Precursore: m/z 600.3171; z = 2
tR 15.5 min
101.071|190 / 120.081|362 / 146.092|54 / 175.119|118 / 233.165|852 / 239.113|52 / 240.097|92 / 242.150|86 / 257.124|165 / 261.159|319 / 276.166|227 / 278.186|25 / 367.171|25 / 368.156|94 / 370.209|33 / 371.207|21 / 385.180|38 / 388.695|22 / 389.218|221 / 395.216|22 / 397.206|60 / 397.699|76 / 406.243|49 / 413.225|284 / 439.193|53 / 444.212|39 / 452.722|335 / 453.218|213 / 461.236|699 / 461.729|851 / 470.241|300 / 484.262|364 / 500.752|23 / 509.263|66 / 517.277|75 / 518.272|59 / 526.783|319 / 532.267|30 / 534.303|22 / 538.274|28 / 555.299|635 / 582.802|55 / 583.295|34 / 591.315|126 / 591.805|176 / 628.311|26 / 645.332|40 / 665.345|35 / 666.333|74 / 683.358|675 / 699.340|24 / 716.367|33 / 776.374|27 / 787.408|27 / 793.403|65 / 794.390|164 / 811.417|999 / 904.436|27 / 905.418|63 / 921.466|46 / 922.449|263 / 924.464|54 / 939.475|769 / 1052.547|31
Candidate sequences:
#1 FLQQQAAHTR, probability 99%
Calculated monoisotopic mass: 1198.6207 Da; Mass error: -0.9 ppm; Share of listed intensity explained: 88%; Measured neutral mass: 1198.620 Da; Order not fixed by the main ion series: none
Identified fragments:
* 175.119 = y1
* 276.166 = y2
* 413.225 = y3
* 484.262 = y4
* 555.299 = y5
* 683.358 = y6
* 811.417 = y7
* 939.475 = y8
* 470.241 = y8^2
* 526.783 = y9^2
* 261.159 = b2
* 389.218 = b3
* 517.277 = b4
* 645.332 = b5
* 716.367 = b6
* 787.408 = b7
* 924.464 = b8
* 395.216 = y3-H2O
* 538.274 = y5-NH3
* 665.345 = y6-H2O
* 666.333 = y6-NH3
* 793.403 = y7-H2O
* 794.390 = y7-NH3
* 397.206 = y7-H2O^2
* 397.699 = y7-NH3^2
* 921.466 = y8-H2O
* 922.449 = y8-NH3
* 461.236 = y8-H2O^2
* 461.729 = y8-NH3^2
* 518.272 = y9-NH3^2
* 371.207 = b3-H2O
* 628.311 = b5-NH3
* 699.340 = b6-NH3
* 233.165 = a2
* 591.315 = p-H2O^2
* 591.805 = p-NH3^2
* 239.113 = internal HT
* 242.150 = internal LQ
* 257.124 = internal QQ
* 370.209 = internal LQQ
* 385.180 = internal QQQ
* 101.071 = imm Q
* 120.081 = imm F

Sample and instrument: Recorded for this sample: run type: standard. Precursors were fragmented using HCD. Source: synthetic peptides.